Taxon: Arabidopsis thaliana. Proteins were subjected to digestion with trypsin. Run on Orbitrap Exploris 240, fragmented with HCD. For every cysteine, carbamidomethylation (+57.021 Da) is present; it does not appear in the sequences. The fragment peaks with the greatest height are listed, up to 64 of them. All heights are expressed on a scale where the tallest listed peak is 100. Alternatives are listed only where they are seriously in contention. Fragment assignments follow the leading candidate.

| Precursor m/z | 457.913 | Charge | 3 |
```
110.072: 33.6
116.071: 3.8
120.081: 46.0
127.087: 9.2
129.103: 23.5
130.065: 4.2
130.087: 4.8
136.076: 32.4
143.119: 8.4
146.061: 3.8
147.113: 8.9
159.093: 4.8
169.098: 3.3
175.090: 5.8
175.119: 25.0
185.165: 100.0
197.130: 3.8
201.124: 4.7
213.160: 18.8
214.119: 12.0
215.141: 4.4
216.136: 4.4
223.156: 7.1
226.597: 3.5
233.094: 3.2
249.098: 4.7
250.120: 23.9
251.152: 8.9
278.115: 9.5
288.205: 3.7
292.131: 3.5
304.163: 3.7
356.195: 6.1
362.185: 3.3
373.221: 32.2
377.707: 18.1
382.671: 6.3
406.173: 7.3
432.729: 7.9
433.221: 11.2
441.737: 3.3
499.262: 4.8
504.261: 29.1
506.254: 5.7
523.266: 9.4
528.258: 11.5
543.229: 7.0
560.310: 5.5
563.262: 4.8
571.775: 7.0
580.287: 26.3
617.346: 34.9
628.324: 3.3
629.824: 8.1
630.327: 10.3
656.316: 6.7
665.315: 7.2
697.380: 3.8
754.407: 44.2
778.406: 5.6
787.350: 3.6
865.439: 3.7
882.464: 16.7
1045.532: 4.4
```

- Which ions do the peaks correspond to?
  H immonium at 110.072, Y immonium at 136.076, y1 at 175.119, a2 at 185.165, b2 at 213.160, internal VN at 214.119, internal HL-CO at 223.156, internal NY-CO at 250.120, internal HL at 251.152, internal NY at 278.115, internal YQ at 292.131, y3-NH3 at 356.195, y3 at 373.221, y6^2 at 377.707, internal NYQ at 406.173, y7-H2O^2 at 432.729, y7-NH3^2 at 433.221, y7^2 at 441.737, y4 at 504.261, y8^2 at 523.266, internal NYQH at 543.229, y9-NH3^2 at 571.775, y9^2 at 580.287, y5 at 617.346, y10^2 at 629.824, y10^2 iso1 at 630.327, y6 at 754.407, y7-NH3 at 865.439, y7 at 882.464, y8 at 1045.532

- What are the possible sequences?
  1. LVNYQHLMPTR (confidence 99%)

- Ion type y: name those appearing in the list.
  y1, y3, y4, y5, y6, y7, y8, y9 and y10.

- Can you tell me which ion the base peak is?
  m/z 185.165 is assigned as a2, that is, the first 2 residues (LV), charge 1+, minus CO.

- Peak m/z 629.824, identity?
  The ion y10^2 gives the peak at m/z 629.824; it corresponds to the last 10 residues (VNYQHLMPTR), charge 2+.